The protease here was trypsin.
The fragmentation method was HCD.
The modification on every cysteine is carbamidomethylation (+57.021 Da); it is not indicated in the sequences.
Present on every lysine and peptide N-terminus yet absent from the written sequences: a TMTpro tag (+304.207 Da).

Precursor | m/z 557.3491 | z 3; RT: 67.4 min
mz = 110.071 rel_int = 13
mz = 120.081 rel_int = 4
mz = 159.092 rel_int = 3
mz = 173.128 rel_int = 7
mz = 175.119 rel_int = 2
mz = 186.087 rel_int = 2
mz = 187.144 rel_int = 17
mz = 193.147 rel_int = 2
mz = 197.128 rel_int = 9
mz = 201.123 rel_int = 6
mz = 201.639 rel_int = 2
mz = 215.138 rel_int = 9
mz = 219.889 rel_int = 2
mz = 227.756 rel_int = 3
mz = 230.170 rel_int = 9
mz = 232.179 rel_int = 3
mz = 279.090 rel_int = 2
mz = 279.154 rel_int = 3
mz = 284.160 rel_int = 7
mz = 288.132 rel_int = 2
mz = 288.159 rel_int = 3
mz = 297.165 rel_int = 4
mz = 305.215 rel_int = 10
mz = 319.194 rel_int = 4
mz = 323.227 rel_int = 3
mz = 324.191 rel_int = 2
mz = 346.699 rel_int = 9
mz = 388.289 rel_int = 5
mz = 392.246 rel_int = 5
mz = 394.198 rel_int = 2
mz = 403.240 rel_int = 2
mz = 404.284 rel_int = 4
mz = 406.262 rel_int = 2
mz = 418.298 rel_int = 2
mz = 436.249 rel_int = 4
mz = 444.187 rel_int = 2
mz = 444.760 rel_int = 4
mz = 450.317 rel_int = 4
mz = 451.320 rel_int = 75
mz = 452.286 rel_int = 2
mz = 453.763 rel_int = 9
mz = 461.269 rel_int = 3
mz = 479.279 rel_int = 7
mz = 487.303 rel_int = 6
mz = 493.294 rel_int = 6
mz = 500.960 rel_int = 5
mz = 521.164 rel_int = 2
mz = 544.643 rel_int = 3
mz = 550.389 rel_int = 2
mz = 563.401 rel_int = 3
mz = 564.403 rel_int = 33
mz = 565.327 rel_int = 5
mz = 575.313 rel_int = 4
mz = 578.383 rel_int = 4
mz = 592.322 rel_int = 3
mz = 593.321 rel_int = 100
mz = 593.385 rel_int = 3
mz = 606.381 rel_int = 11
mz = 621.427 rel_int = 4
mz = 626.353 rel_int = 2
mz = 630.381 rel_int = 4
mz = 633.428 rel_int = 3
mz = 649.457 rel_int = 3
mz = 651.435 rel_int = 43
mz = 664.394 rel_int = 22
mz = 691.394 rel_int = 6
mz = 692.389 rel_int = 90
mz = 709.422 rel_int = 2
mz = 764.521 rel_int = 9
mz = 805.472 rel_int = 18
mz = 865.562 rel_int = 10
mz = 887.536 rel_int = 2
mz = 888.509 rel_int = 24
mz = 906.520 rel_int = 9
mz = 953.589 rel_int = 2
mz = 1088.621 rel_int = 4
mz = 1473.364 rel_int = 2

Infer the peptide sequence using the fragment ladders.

For precursor m/z 557.3491 and charge 3+: neutral mass 1669.025 Da.

The y series is read from the C-terminus and starts from water plus a proton (19.018):
y1 451.320: +432.302 = K(+304.21)
y2 564.403: +113.083 = L/I
y3 651.435: +87.032 = S
y4 764.521: +113.086 = L/I
y5 865.562: +101.041 = T
Intact peptide (MH+) less the final y ion: 804.47 = residues left unassigned

b ions in order from the N-terminus, measured from a proton (1.007):
b1 392.246: +391.239 = S with the terminal +304.21
b2 479.279: +87.033 = S
b3 593.321: +114.042 = N
b4 692.389: +99.068 = V
b5 805.472: +113.083 = L/I
b6 906.520: +101.048 = T

Answer: the peptide is SSNVLTLSLK, with calculated mass 1669.027 Da. Telling L from I takes more than these masses.

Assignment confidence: 99%
Assignments: 451.320 (y1), 564.403 (y2), 651.435 (y3), 764.521 (y4), 865.562 (y5), 392.246 (b1), 479.279 (b2), 593.321 (b3), 692.389 (b4), 805.472 (b5), 906.520 (b6), 633.428 (y3-H2O), 461.269 (b2-H2O), 575.313 (b3-H2O), 888.509 (b6-H2O), 1088.621 (b8-H2O), 565.327 (a3), 664.394 (a4), 173.128 (int LS-CO), 187.144 (int LT-CO), 197.128 (int LT-H2O), 201.123 (int LS), 215.138 (int LT), 305.215 (cleaved tag)